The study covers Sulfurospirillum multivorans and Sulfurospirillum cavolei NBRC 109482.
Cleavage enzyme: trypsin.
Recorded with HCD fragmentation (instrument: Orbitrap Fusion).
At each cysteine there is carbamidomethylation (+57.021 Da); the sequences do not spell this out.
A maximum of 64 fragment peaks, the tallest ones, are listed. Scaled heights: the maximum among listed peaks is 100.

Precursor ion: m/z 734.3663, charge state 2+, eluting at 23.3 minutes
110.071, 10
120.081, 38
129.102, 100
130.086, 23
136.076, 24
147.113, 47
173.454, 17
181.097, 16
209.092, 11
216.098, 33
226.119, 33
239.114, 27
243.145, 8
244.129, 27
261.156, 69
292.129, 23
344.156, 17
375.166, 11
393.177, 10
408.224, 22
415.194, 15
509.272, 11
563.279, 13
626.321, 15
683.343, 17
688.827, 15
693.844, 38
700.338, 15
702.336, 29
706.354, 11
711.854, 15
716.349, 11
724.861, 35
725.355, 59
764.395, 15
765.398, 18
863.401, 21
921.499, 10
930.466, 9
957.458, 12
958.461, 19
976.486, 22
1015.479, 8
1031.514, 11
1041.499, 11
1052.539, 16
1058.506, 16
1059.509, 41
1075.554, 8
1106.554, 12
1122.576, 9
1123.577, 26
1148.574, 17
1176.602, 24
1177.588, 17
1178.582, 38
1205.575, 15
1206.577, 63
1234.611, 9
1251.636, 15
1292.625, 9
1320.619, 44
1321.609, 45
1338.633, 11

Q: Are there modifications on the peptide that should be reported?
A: No, none.

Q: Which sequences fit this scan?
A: YQTVIYHSANSGK - 99%

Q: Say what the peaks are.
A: immonium H = 110.071, y1-H2O = 129.102, y1-NH3 = 130.086, immonium Y = 136.076, y1 = 147.113, b2 = 292.129, b3-H2O = 375.166, b3 = 393.177, y6 = 563.279, y7 = 700.338, prec-H2O 2+ = 725.355, y8 = 863.401, y9 = 976.486, y10 = 1075.554, y11 = 1176.602, b12 = 1321.609
Probable co-eluting peptide: TNQAMRPSATFNK (2+), giving b2 = 216.098, y2 = 261.156, b3 = 344.156, y3 = 408.224, b4 = 415.194, y4 = 509.272, b6 = 702.336, y7 = 764.395, b9 = 957.458, b10 = 1058.506, y10 = 1122.576, b11 = 1205.575